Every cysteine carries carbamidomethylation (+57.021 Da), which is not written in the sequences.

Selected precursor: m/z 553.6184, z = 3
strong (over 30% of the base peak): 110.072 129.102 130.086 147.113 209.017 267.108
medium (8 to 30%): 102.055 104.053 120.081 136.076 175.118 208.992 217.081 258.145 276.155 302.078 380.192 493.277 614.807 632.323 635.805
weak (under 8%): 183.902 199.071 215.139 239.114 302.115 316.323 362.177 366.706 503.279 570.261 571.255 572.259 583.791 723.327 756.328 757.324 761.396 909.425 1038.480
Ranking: {"HEILKENYENLEK": "secure"}
Theoretical neutral mass: 1657.8312 Da | Share of listed intensity explained: 73% | Backbone bonds with an ion: 11 of 12 | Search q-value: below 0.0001 | Precursor neutral mass: 1657.833 Da | Residues whose order the peaks leave open: N7-Y8
Ion assignments: 110.07 [imm. H], 129.10 [y(1)-H2O], 267.11 [b(2)], 147.11 [y(1)], 130.09 [y(1)-NH3], 380.19 [b(3)], 102.06 [imm. E], 493.28 [b(4)], 136.08 [imm. Y], 276.16 [y(2)], 258.15 [y(2)-H2O], 632.32 [y(5)], 635.81 [b(10)^2], 1038.48 [y(8)], 503.28 [y(4)], 362.18 [b(3)-H2O], 583.79 [y(9)^2], 366.71 [b(6)-H2O^2], 761.40 [y(12)^2], 909.43 [y(7)], 570.26 [b(9)-NH3^2], 239.11 [a(2)]

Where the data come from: The material is from Arabidopsis thaliana. Proteolytic enzyme: trypsin. Acquired on Q Exactive HF with HCD.